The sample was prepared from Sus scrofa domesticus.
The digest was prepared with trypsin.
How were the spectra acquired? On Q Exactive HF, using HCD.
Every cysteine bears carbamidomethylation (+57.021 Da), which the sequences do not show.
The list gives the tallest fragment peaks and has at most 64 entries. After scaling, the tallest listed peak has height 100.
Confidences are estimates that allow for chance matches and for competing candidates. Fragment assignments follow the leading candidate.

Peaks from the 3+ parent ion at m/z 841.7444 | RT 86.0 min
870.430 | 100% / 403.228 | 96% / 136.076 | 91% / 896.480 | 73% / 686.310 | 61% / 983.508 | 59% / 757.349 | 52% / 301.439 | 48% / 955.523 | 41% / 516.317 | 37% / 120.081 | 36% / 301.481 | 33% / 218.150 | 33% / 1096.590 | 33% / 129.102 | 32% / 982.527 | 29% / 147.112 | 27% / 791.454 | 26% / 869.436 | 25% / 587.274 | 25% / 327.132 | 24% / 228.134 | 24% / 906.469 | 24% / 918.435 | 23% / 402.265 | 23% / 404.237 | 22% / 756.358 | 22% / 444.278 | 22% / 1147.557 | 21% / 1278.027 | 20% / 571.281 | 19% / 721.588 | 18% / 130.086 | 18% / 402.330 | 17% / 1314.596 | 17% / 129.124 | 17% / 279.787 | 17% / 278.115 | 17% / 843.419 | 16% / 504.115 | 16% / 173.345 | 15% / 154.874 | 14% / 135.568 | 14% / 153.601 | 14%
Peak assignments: imm(F) 120.081, y(1)-H2O 129.102, y(1)-NH3 130.086, imm(Y) 136.076, y(1) 147.112, y(2) 218.150, YN internal 278.115, y(4) 403.228, y(5) 516.317, b(5) 571.281, b(6) 686.310, b(7) 757.349, y(7) 791.454, b(8) 870.430, y(8) 906.469, a(9) 955.523, b(9) 983.508
Putative peptide: TSRPEN(deam)AIIYNNNEDFQIGQAK
Certainty: high, 98%
Alternative assignments: none
PTMs: deamidation on N6
Molecular formula: C108H167N31O39
Calculated mass: 2522.2037 Da
Precursor error: +3.0 ppm
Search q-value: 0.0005
Neutral mass: 2522.211 Da
Residues the ladder does not order: T1-E5, Y10-E14, F16-Q17, G19-Q20